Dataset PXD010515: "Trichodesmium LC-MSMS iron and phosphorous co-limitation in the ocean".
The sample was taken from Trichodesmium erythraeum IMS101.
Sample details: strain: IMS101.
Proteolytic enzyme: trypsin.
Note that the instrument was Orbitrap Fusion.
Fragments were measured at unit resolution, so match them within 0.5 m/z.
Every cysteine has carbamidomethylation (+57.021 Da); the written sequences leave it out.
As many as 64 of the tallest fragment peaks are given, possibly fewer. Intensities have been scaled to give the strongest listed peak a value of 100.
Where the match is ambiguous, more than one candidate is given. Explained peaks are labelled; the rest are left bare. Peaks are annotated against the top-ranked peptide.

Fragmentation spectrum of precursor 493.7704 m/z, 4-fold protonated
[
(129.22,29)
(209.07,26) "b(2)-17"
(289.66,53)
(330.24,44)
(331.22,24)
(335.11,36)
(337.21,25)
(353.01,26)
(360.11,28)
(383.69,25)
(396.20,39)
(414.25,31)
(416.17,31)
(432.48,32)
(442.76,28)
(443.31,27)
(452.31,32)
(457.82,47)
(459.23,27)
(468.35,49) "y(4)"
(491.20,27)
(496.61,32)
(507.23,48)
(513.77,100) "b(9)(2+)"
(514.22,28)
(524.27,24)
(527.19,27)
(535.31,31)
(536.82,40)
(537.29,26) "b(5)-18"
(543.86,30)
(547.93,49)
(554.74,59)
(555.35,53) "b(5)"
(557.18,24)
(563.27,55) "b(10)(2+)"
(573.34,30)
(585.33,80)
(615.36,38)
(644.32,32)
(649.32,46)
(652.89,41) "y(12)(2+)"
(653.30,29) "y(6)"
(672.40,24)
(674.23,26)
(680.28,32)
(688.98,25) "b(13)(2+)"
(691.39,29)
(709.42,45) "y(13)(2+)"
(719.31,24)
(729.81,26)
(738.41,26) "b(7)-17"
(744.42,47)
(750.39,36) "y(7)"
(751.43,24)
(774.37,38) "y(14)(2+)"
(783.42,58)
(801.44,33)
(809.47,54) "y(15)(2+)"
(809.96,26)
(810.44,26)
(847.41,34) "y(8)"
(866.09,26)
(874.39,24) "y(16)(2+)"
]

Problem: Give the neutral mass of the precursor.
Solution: In daltons, 1971.052, from (m/z − 1.00728) × 4.

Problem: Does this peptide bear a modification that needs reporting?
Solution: No, nothing to report.

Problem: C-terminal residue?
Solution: K, that is, lysine.

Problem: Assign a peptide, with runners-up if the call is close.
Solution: KPEAELSDRVPPGQHLAK
How sure: confident

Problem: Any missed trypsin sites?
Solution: Missed cleavage count: 1; located after R9.